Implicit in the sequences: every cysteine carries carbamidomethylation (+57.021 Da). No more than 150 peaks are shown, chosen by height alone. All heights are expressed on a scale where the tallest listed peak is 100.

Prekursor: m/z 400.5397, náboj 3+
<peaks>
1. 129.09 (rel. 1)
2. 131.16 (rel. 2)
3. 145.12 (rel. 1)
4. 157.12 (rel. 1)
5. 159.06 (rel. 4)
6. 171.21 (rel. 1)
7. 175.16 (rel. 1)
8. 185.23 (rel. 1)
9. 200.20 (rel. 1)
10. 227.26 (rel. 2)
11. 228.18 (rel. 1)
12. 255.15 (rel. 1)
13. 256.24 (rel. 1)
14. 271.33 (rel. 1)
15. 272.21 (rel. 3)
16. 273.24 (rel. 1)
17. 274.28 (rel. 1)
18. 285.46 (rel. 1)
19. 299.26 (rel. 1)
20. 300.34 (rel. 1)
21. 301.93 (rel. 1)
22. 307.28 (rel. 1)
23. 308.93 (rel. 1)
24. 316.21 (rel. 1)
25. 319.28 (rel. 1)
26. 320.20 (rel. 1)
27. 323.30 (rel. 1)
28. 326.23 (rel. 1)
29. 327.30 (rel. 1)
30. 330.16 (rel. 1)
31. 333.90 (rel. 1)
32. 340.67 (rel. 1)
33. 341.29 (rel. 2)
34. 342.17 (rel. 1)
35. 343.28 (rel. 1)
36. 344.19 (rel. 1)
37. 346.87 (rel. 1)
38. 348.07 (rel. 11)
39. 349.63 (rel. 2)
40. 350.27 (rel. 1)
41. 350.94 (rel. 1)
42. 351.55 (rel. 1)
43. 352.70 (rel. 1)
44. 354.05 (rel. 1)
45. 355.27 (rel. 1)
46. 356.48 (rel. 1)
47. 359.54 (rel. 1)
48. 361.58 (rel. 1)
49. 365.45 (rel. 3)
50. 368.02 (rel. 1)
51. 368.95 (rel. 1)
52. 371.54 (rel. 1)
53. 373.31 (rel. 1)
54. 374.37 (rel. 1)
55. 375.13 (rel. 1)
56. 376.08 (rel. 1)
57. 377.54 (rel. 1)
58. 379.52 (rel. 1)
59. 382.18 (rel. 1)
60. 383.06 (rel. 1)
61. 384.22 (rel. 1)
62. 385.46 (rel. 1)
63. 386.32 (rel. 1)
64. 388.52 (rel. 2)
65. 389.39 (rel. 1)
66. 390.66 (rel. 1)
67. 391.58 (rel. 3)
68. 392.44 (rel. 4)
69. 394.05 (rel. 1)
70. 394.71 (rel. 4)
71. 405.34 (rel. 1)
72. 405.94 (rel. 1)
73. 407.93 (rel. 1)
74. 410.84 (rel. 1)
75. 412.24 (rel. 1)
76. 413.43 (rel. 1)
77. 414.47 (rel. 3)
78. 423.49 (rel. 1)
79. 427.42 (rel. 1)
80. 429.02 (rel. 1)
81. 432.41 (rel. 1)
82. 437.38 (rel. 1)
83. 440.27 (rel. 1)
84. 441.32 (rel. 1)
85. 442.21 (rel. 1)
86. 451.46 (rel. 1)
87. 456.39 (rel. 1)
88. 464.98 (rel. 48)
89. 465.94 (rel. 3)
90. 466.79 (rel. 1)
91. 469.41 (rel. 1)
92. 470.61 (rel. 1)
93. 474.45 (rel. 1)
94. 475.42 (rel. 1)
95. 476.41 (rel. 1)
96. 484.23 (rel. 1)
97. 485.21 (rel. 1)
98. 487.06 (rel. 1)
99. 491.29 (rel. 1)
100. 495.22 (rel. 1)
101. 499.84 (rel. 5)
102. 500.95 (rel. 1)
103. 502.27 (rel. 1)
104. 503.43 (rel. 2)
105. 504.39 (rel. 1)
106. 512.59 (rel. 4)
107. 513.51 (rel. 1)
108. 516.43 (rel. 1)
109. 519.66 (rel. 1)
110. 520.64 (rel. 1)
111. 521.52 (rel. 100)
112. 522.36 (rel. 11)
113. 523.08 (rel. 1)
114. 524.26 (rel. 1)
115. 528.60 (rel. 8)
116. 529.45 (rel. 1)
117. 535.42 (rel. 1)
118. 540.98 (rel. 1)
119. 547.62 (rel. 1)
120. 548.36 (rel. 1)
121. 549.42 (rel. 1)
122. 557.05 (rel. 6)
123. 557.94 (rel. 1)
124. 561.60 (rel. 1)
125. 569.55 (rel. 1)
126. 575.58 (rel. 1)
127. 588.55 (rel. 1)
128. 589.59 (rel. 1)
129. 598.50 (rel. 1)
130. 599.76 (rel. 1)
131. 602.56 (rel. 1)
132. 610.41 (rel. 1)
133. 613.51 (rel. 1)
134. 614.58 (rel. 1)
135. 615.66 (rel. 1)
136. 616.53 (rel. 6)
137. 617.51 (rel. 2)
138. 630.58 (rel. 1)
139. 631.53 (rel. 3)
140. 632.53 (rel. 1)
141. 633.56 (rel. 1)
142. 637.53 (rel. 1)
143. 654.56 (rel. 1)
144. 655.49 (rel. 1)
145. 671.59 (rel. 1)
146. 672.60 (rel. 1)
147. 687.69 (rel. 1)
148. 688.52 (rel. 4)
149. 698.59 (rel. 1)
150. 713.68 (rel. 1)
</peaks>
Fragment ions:
464.98  y8 2+
521.52  y9 2+
348.07  y9 3+
557.05  y10 2+
159.06  b2
272.21  b3
631.53  b6
131.16  a2
394.71  p-H2O 3+
632.53  b6 isotope
Rank 1: SAITEEHIGSR - almost certain
Molecular formula: C49H82N16O19 | Theoretical neutral mass: 1198.5942 Da | Precursor mass error: +2.5 ppm | Share of listed intensity explained: 60% | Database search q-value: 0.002 | Neutral mass: 1198.597 Da | Stretches of unproven order: T4-E6, H7-R11

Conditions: The sample comes from Selaginella moellendorffii. Sample conditions: run type: fraction series; material: green tissue; extract: native protein extract, size exclusion chromatography; fraction: SEC fraction 30. Digest: trypsin. Spectrometer: Orbitrap Fusion Lumos. Expect fragment mass errors of up to 0.5 m/z.